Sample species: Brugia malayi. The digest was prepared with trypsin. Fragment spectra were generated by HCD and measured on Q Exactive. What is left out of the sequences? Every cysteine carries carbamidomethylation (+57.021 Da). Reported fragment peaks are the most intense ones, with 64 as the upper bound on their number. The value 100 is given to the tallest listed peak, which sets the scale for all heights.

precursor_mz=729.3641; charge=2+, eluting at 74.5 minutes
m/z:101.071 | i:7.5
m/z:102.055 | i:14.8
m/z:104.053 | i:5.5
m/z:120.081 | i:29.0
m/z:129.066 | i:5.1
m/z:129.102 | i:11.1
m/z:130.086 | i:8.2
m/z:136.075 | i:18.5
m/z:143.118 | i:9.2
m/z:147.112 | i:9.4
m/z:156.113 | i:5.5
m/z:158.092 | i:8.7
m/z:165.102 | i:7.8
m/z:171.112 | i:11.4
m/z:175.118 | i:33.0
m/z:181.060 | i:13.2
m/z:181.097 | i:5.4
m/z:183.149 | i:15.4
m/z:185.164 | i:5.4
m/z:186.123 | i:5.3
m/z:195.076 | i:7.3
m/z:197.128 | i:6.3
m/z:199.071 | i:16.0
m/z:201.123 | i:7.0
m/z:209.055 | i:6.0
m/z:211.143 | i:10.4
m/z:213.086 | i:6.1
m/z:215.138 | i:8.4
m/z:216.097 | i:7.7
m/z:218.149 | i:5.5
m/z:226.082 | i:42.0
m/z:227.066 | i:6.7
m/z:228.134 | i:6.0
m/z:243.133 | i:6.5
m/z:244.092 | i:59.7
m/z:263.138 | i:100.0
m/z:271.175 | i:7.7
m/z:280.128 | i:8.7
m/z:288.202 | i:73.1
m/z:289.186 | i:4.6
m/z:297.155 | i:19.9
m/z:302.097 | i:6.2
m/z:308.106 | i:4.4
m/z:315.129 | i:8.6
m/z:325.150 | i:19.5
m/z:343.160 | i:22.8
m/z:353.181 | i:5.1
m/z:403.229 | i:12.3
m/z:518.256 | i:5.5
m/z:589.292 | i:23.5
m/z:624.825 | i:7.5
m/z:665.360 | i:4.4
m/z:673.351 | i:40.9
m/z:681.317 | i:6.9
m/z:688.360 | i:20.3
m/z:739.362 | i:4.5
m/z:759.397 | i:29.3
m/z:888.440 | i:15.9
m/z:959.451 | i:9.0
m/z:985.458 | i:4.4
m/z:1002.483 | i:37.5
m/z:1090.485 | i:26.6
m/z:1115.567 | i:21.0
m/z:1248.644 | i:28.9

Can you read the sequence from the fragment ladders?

A precursor at m/z 729.3641 with charge 2+ means a neutral mass of 1456.714 Da.

y series, reading in from the C-terminus, initial value water plus a proton (19.018):
y1 175.118: +156.100 = R
y2 288.202: +113.084 = L/I
y3 403.229: +115.027 = D
y4 518.256: +115.027 = D
y5 589.292: +71.036 = A
y6 688.360: +99.068 = V
y7 759.397: +71.037 = A
y8 888.440: +129.043 = E
y9 1002.483: +114.043 = N
y10 1115.567: +113.084 = L/I
What is left from the last y ion to MH+: 342.15 = residues left unassigned

The b series goes from the N-terminus, and its starting value is a proton (1.007):
b2 244.092: +243.085 = perhaps D + Q, or E + N, or G + W (order unknown)
b3 343.160: +99.068 = V

From these steps alone: [243.085]VLNEAVADDLR. L = Leu or Ile.

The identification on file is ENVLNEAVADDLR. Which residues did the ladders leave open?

EN accounts for the 243.085 gap (calc. 243.086).
The peptide's calculated mass is 1456.716 Da.

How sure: 99%
Peak assignments:
a1: 102.055
int(AV-28): 143.118
y1-17: 158.092
int(AV): 171.112
y1: 175.118
a2: 216.097
b2-18: 226.082
b2-17: 227.066
int(LN): 228.134
b2: 244.092
y2-17: 271.175
y2: 288.202
int(ADD): 302.097
int(NEA): 315.129
b3-18: 325.150
b3: 343.160
y3: 403.229
y4: 518.256
y5: 589.292
b6-18: 681.317
y6: 688.360
y7: 759.397
y8: 888.440
y9-17: 985.458
y9: 1002.483
y10: 1115.567